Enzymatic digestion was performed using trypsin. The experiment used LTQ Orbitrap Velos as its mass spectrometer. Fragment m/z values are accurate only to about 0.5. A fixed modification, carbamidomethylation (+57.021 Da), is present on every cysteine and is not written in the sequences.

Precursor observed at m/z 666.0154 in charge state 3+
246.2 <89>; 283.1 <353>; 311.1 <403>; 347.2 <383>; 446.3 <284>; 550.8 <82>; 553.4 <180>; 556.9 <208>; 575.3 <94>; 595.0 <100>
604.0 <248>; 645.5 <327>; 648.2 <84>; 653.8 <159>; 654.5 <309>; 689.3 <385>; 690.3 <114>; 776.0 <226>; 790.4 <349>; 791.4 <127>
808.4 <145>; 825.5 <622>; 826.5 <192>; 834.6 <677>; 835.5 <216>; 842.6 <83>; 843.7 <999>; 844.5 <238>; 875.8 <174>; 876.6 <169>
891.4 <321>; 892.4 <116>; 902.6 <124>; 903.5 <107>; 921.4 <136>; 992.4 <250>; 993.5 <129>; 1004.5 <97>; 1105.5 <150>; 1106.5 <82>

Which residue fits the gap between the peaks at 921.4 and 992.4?
The gap is 71.0, which matches alanine (A), residue mass 71.0.

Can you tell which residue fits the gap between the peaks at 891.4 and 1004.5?
Taking the difference yields 113.1, in agreement with leucine or isoleucine (L/I), residue mass 113.1.

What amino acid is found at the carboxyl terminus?
Arginine, written R.

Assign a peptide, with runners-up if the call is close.
* YFPDATILALTTNEVTAR (prob. 0.99)

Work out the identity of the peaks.
- 246.2: y2
- 283.1: a2
- 311.1: b2
- 347.2: y3
- 446.3: y4
- 553.4: b10^2
- 575.3: y5
- 595.0: y11^2 or b11-H2O^2
- 604.0: b11^2
- 645.5: b12-H2O^2
- 654.5: b12^2
- 689.3: y6
- 690.3: y6 iso1
- 776.0: b14^2
- 790.4: y7
- 791.4: y7 iso1
- 808.4: b7
- 825.5: b15^2
- 834.6: y16-H2O^2
- 843.7: y16^2
- 891.4: y8
- 892.4: y8 iso1
- 902.6: b17-H2O^2
- 921.4: b8
- 992.4: b9
- 993.5: b9 iso1
- 1004.5: y9
- 1105.5: b10
- 1106.5: b10 iso1